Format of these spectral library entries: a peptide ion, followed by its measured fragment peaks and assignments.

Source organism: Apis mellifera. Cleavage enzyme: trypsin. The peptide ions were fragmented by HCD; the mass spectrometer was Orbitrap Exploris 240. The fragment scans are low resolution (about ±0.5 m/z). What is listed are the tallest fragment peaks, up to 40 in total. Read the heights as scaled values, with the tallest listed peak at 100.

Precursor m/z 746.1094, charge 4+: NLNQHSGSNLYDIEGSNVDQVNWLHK
147.5 21 y1
183.5 26
200.4 100 a2
201.4 95
202.4 23
228.4 41 b2
229.4 40
243.4 20
251.4 25
256.4 25
266.4 34 y2-H2O
279.4 31
284.4 91 y2
358.4 19
370.4 19
397.5 41 y3
454.5 21
459.5 22
469.3 28
476.7 22 b9²⁺
511.3 20
583.5 34 y4
607.5 20 b5
697.6 55 y5
698.7 37
699.6 20
725.5 26
796.6 32 y6
838.6 32 b8
907.6 22 y7-NH3
924.7 30 y7
935.6 28 b9-NH3
952.6 75 b9
953.6 41 b9 M+1
1039.7 96 y8
1040.7 53 y8 M+1
1065.7 40 b10
1066.6 22 b10 M+1
1396.9 21 y12
1397.8 21 y12 M+1
Confidence in the match: secure

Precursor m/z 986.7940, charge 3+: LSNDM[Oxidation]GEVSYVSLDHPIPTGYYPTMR
173.2 12 a2
175.2 13 y1
183.3 12 b2-H2O
201.3 16 b2
230.2 10
235.2 12
263.2 11
317.2 20
330.3 9
334.2 9 y5²⁺
348.3 10
350.3 14
430.3 18 b4
449.2 9
453.3 11
487.3 10 y4-NH3
504.3 22 y4
663.4 9
667.4 10 y5
774.5 9 y13²⁺
802.5 9
887.5 10 y7
1049.1 10 y18²⁺
1049.6 12
1050.1 10
1085.7 99 y9
1086.6 65 y9 M+1
1087.6 25
1099.1 9
1099.6 9
1198.7 12 y10
1199.7 9 y10 M+1
1295.8 100 y11
1296.8 86 y11 M+1
1297.8 34
1298.8 9
1432.8 21 y12
1433.8 17 y12 M+1
1434.8 9
1749.0 8
Confidence in the match: secure

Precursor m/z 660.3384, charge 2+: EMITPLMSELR
120.2 96
129.2 42
130.2 27
136.2 100
147.2 33
159.1 42
167.2 22
169.2 32
171.2 27
173.2 31
175.2 42 y1
183.2 31
185.2 65
186.2 23
187.2 60
197.2 21
199.3 29
200.2 19
201.2 31
213.2 28
215.2 58
217.2 25
227.2 28
230.2 21
233.2 73 a2
243.2 28 b2-H2O
244.2 24
245.2 19
249.3 25
251.2 20
261.2 57 b2
288.3 28 y2
314.2 21
457.2 20 b4-H2O
504.3 23 y4
546.3 25
635.4 28 y5
845.5 94 y7
846.5 47 y7 M+1
946.6 33 y8
Confidence in the match: secure

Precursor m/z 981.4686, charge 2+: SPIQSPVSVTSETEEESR
157.2 31 a2
169.2 9
183.2 17
185.2 40 b2
211.2 11
216.2 16
262.2 20 y2
266.2 10
280.2 29 b3-H2O
284.2 10
298.2 30 b3
315.3 12
339.3 25
340.2 9
391.3 11 y3
409.3 9 b4-NH3
426.2 29 b4
427.3 10 b4 M+1
513.3 21 b5
520.3 11 y4
750.4 10 y6
967.6 12
1067.6 28 y9
1068.6 29
1069.5 9
1166.7 12 y10
1167.6 14
1253.7 27 y11
1254.7 29
1255.6 14
1449.9 50 y13
1450.8 100
1451.8 56
1452.9 14
1536.8 24 y14
1537.8 48
1538.9 30
1648.9 10
1666.0 16
1667.0 10
Confidence in the match: secure

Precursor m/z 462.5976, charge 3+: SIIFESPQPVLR
120.2 45 imm(F)
123.2 14
129.2 11
136.2 20
169.2 16
173.3 87 a2
174.2 10
175.2 30 y1
183.2 12 b2-H2O
185.2 12
187.2 12
197.2 16
199.2 11
201.2 42 b2
202.2 11
221.2 37
226.2 23
233.2 30
235.2 12
249.2 31
261.3 21
263.2 12
271.3 16 y2-NH3
277.2 18
278.1 11
288.2 11 y2
314.3 12 b3
315.2 10
346.2 10
364.2 30
387.3 12 y3
399.3 10
417.3 11
445.3 21
467.3 11 y4-NH3
484.4 100 y4
485.4 28 y4 M+1
595.4 11 y5-NH3
709.5 14 y6
796.6 11 y7
Confidence in the match: secure